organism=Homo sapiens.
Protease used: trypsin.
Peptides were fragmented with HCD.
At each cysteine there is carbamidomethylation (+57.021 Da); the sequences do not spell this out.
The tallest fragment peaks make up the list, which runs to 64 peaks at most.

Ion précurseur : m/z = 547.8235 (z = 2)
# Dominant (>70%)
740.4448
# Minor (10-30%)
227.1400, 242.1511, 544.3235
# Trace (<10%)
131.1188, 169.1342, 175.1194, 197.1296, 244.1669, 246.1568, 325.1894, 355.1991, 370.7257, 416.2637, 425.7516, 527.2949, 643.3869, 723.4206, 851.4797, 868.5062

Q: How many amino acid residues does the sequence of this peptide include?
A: Peptide length = 10 residues.

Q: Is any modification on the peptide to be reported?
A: Yes - acetylation on the N-terminus.

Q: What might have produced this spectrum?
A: [+42.0106]-ALQPVQGLAR [99%]

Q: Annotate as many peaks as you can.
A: 169.1342 (internal PV-CO) | 175.1194 (y1) | 197.1296 (internal PV) | 227.1400 (b2) | 242.1511 (internal LQ) | 246.1568 (y2) | 325.1894 (internal QPV) | 355.1991 (b3) | 370.7257 (y7²⁺) | 416.2637 (y4) | 527.2949 (y5-NH3) | 544.3235 (y5) | 643.3869 (y6) | 723.4206 (y7-NH3) | 740.4448 (y7) | 851.4797 (y8-NH3) | 868.5062 (y8)